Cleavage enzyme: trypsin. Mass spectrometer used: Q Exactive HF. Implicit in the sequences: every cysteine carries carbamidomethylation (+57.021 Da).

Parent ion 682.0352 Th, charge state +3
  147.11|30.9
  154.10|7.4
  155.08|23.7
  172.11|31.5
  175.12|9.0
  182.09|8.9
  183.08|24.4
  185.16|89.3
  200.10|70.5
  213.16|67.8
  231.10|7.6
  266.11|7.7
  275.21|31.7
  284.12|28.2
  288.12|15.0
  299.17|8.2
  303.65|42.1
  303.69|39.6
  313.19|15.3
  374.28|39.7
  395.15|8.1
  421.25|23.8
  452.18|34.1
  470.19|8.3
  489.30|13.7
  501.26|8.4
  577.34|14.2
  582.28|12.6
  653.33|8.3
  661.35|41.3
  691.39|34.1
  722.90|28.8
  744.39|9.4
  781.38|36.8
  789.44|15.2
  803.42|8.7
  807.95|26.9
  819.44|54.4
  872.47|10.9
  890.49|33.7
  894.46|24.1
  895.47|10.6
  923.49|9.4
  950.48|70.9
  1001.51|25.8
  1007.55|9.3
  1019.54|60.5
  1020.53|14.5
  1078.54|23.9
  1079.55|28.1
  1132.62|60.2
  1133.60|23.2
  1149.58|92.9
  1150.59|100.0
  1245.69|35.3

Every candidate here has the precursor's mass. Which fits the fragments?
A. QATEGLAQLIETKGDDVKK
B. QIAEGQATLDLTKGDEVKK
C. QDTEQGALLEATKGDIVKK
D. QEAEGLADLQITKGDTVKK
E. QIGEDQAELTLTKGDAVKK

Option: A; peptide: QATEGLAQLIETKGDDVKK. b and y ion matches: 14 for A, 6 for B, 3 for C, 3 for D and 4 for E.

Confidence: 99%
Peak identities:
| m/z | ion |
|---|---|
| 147.11 | y1 |
| 172.11 | a2 |
| 182.09 | b2-H2O |
| 183.08 | b2-NH3 |
| 200.10 | b2 |
| 231.10 | internal TE |
| 275.21 | y2 |
| 284.12 | b3-NH3 |
| 288.12 | internal TEG |
| 313.19 | internal LAQ |
| 374.28 | y3 |
| 470.19 | b5-NH3 |
| 489.30 | y4 |
| 501.26 | y9-H2O^2 |
| 582.28 | b6-H2O |
| 653.33 | b7-H2O |
| 661.35 | y6 |
| 722.90 | y13^2 |
| 781.38 | b8-H2O |
| 789.44 | y7 |
| 807.95 | y15^2 |
| 872.47 | y16^2 |
| 890.49 | y8 |
| 894.46 | b9-H2O |
| 1001.51 | y9-H2O |
| 1007.55 | b10-H2O |
| 1019.54 | y9 |
| 1132.62 | y10 |
| 1245.69 | y11 |
Looks chimeric with: IVAQMQNGVFVR [z=2] - y1 175.12, b2 213.16, y3 421.25, y5 577.34, y6 691.39, y7 819.44, y8 950.48, y9 1078.54, y10 1149.58